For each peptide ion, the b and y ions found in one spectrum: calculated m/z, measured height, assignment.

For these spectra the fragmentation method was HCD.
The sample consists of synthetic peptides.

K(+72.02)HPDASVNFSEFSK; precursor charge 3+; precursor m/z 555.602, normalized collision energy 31
147.113 [31.49] = y1
234.145 [43.94] = y2
275.635 [0.77] = b4^2
338.182 [100.00] = b2
354.669 [14.93] = b6^2
372.682 [10.58] = y6^2
381.213 [53.97] = y3
429.703 [0.32] = y7^2
461.225 [1.88] = b8^2
479.237 [2.59] = y8^2
510.256 [25.21] = y4
550.262 [13.19] = b4
597.288 [49.34] = y5
621.299 [33.31] = b5
664.312 [3.81] = y12^2
708.331 [78.57] = b6
744.356 [40.69] = y6
807.400 [24.51] = b7
858.399 [63.09] = y7
921.442 [20.37] = b8
957.468 [1.52] = y8
1068.511 [2.70] = b9

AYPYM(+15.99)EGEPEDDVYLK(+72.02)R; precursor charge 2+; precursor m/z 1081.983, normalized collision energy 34
175.119 [35.77] = y1
235.108 [6.87] = b2
375.235 [11.08] = y2
488.319 [6.97] = y3
651.382 [11.81] = y4
750.451 [19.48] = y5
865.478 [19.27] = y6
980.505 [9.95] = y7
1206.600 [100.00] = y9
1335.643 [4.47] = y10
1392.664 [15.87] = y11
1521.707 [13.05] = y12

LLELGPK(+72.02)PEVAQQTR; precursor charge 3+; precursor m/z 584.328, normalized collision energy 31
175.119 [12.74] = y1
227.175 [28.59] = b2
266.646 [2.81] = y4^2
276.167 [9.03] = y2
302.164 [1.70] = y5^2
351.698 [0.59] = y6^2
356.218 [36.67] = b3
404.225 [10.28] = y3
412.250 [3.89] = b7^2
416.220 [1.03] = y7^2
464.746 [20.65] = y8^2
469.302 [7.68] = b4
525.297 [0.22] = b9^2
526.324 [20.81] = b5
532.284 [22.69] = y4
564.804 [3.55] = y9^2
574.832 [7.81] = b10^2
603.321 [41.24] = y5
610.350 [0.20] = b11^2
613.330 [4.22] = y10^2
641.841 [3.50] = y11^2
698.383 [6.34] = y12^2
702.389 [27.22] = y6
788.933 [0.53] = b14^2
823.492 [7.54] = b7
831.432 [9.64] = y7
928.485 [100.00] = y8
1128.601 [1.02] = y9
1148.656 [0.55] = b10
1225.654 [0.71] = y10
1282.675 [0.78] = y11
1347.752 [0.71] = b12
1395.759 [0.24] = y12

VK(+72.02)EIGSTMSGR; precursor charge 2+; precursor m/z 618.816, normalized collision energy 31
175.119 [14.38] = y1
232.140 [4.58] = y2
300.192 [80.37] = b2
319.172 [8.98] = y3
404.703 [0.04] = y8^2
429.234 [56.49] = b3
450.213 [5.28] = y4
542.318 [4.41] = b4
551.261 [11.83] = y5
569.282 [10.86] = y10^2
599.340 [0.99] = b5
638.293 [13.90] = y6
686.372 [0.13] = b6
695.314 [76.07] = y7
787.420 [0.20] = b7
808.398 [62.06] = y8
918.460 [0.29] = b8
937.441 [100.00] = y9
1005.492 [0.10] = b9
1137.557 [4.75] = y10

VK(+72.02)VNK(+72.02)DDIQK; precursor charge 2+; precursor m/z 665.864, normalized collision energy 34
147.113 [12.41] = y1
275.171 [16.35] = y2
300.192 [84.96] = b2
357.213 [1.74] = b5^2
388.255 [15.05] = y3
399.260 [10.37] = b3
466.738 [1.34] = y7^2
472.240 [1.03] = b7^2
503.282 [15.48] = y4
513.303 [2.71] = b4
516.272 [3.61] = y8^2
616.330 [5.83] = y9^2
618.309 [18.12] = y5
713.419 [2.28] = b5
818.425 [20.43] = y6
932.468 [63.09] = y7
943.473 [4.25] = b7
1031.537 [100.00] = y8
1231.653 [8.08] = y9

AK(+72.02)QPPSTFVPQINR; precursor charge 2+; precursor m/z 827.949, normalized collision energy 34
175.119 [17.24] = y1
272.160 [37.87] = b2
289.162 [3.26] = y2
400.219 [11.04] = b3
402.246 [2.26] = y3
497.272 [1.88] = b4
531.291 [1.66] = y9^2
579.817 [6.07] = y10^2
627.357 [52.64] = y5
628.343 [100.00] = y11^2
683.872 [5.39] = b12^2
726.426 [10.77] = y6
782.404 [1.14] = b7
873.494 [13.75] = y7
974.542 [8.27] = y8
1028.541 [1.04] = b9
1061.574 [12.44] = y9
1158.627 [39.94] = y10
1255.679 [95.51] = y11
1366.737 [7.59] = b12
1383.738 [7.34] = y12

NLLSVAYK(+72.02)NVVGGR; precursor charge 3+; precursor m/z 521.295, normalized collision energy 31
175.119 [14.55] = y1
194.619 [1.24] = y4^2
228.134 [46.07] = b2
232.140 [4.28] = y2
289.162 [55.22] = y3
341.218 [28.39] = b3
388.230 [100.00] = y4
401.233 [7.39] = y7^2
428.250 [9.51] = b4
482.764 [6.54] = y8^2
487.299 [25.71] = y5
518.283 [3.02] = y9^2
527.319 [3.17] = b5
567.817 [55.86] = y10^2
587.827 [0.42] = b10^2
598.356 [8.89] = b6
601.342 [66.06] = y6
611.333 [1.71] = y11^2
667.875 [0.31] = y12^2
761.419 [3.36] = b7
801.458 [17.46] = y7
961.535 [0.74] = b8
964.521 [23.36] = y8
1035.558 [18.03] = y9
1075.578 [1.66] = b9
1221.659 [0.31] = y11

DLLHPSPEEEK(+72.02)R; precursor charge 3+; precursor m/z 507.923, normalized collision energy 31
175.119 [45.63] = y1
188.121 [3.20] = y2^2
229.118 [40.48] = b2
240.134 [0.63] = b4^2
252.642 [2.33] = y3^2
332.177 [7.44] = b6^2
342.202 [2.46] = b3
375.235 [45.29] = y2
380.703 [4.01] = b7^2
381.685 [2.83] = y5^2
430.211 [32.25] = y6^2
445.224 [1.04] = b8^2
473.727 [3.75] = y7^2
479.261 [39.62] = b4
504.278 [71.44] = y3
522.254 [13.15] = y8^2
576.314 [6.26] = b5
590.783 [3.20] = y9^2
633.320 [100.00] = y4
647.325 [11.16] = y10^2
663.346 [49.22] = b6
703.867 [0.73] = y11^2
760.399 [1.17] = b7
762.363 [26.95] = y5
859.416 [14.51] = y6
889.441 [15.98] = b8
946.448 [6.26] = y7
1018.484 [0.47] = b9
1043.500 [52.78] = y8
1147.527 [0.78] = b10

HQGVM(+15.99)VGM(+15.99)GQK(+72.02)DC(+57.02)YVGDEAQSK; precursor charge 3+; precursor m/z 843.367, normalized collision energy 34
147.113 [28.69] = y1
234.145 [62.55] = y2
266.125 [58.69] = b2
285.129 [12.96] = b5^2
323.146 [15.76] = b3
334.663 [13.10] = b6^2
362.203 [48.32] = y3
363.174 [40.01] = b7^2
422.215 [72.36] = b4
433.241 [75.78] = y4
436.691 [26.39] = b8^2
465.202 [9.03] = b9^2
569.250 [85.60] = b5
629.289 [45.56] = b11^2
668.318 [100.00] = b6
725.340 [67.24] = b7
734.332 [25.54] = y7
833.400 [19.06] = y8
872.375 [58.94] = b8
929.397 [16.44] = b9
996.463 [9.33] = y9
1057.455 [81.79] = b10
1257.571 [19.96] = b11

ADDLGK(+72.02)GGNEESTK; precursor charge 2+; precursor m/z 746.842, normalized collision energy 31
147.113 [12.38] = y1
187.071 [14.18] = b2
248.160 [6.14] = y2
302.098 [84.28] = b3
335.193 [13.12] = y3
411.185 [0.15] = y8^2
415.182 [10.50] = b4
464.235 [11.71] = y4
472.204 [9.34] = b5
511.243 [10.05] = y9^2
539.754 [1.63] = y10^2
593.278 [3.96] = y5
596.296 [4.01] = y11^2
623.265 [0.11] = b12^2
653.810 [0.62] = y12^2
672.320 [4.38] = b6
673.789 [0.16] = b13^2
707.321 [3.70] = y6
764.342 [22.88] = y7
821.364 [100.00] = y8
900.406 [1.41] = b9
1021.480 [17.69] = y9
1029.448 [1.51] = b10
1078.501 [53.27] = y10
1191.585 [5.73] = y11
1306.612 [2.40] = y12

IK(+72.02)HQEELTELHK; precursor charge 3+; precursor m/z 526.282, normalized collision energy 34
147.113 [75.39] = y1
284.172 [67.04] = y2
290.166 [17.47] = b4^2
314.177 [12.04] = y5^2
314.207 [20.56] = b2
354.687 [37.48] = b5^2
370.719 [4.80] = y6^2
397.256 [33.74] = y3
419.209 [40.38] = b6^2
451.266 [51.22] = b3
526.298 [59.72] = y4
563.791 [9.67] = y9^2
579.325 [26.56] = b4
627.346 [100.00] = y5
632.320 [20.64] = y10^2
708.367 [24.60] = b5
732.378 [47.73] = y11^2
740.430 [39.38] = y6
837.410 [54.25] = b6
869.473 [13.45] = y7
950.494 [7.64] = b7
998.515 [15.30] = y8
1126.574 [9.63] = y9
1180.584 [10.66] = b9